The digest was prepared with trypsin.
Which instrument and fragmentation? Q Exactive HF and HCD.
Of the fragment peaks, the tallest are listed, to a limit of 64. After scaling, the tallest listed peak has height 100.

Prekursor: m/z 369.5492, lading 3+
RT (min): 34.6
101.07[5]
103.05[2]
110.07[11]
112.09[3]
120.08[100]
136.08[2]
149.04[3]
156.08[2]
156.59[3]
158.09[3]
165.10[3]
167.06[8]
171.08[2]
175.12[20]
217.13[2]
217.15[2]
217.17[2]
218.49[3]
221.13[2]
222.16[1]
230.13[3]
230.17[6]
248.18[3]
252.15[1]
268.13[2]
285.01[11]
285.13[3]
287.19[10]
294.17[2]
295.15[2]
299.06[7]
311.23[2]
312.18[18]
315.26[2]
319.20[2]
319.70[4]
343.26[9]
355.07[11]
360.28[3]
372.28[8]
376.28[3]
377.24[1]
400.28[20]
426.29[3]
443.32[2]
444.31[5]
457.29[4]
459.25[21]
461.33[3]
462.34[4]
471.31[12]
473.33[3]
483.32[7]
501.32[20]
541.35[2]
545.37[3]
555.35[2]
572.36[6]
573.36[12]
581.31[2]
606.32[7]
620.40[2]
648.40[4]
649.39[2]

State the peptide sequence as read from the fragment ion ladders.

The precursor at m/z 369.5492 with charge 3+ has a neutral mass of 1105.626 Da.

y ladder, starting at 19.018 for water plus a proton, read from the C-terminus:
y1 175.12: +156.10 = R
y2 312.18: +137.06 = H
y3 459.25: +147.07 = F
y4 606.32: +147.07 = F
End of the y ladder to MH+: 500.31 = residues not identified by this step

b series, read from the N-terminus, starting from a proton (1.007):
b1 287.19: +286.18 = G with the terminal +229.16
b2 400.28: +113.09 = L/I
b3 501.32: +101.04 = T
b4 648.40: +147.08 = F
Remainder from the last b ion to MH+ minus water: 440.22 = residues not identified by this step

Answer: the peptide is [TMT6plex]-GLTFFHR, with calculated mass 1105.624 Da. These steps cannot tell L from I.

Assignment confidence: near certain, 99%
Fragment matches:
m/z 120.08: imm. F
m/z 459.25: y3
m/z 175.12: y1
m/z 400.28: b2
m/z 501.32: b3
m/z 312.18: y2
m/z 110.07: imm. H
m/z 287.19: b1
m/z 372.28: a2
m/z 483.32: b3-H2O
m/z 606.32: y4
m/z 230.17: whole tag
m/z 648.40: b4
m/z 473.33: a3
m/z 285.13: internal-FH
m/z 156.59: y2²⁺
m/z 230.13: y3²⁺
m/z 158.09: y1-NH3
m/z 112.09: imm. R-NH3
m/z 620.40: a4
m/z 295.15: y2-NH3
m/z 294.17: y2-H2O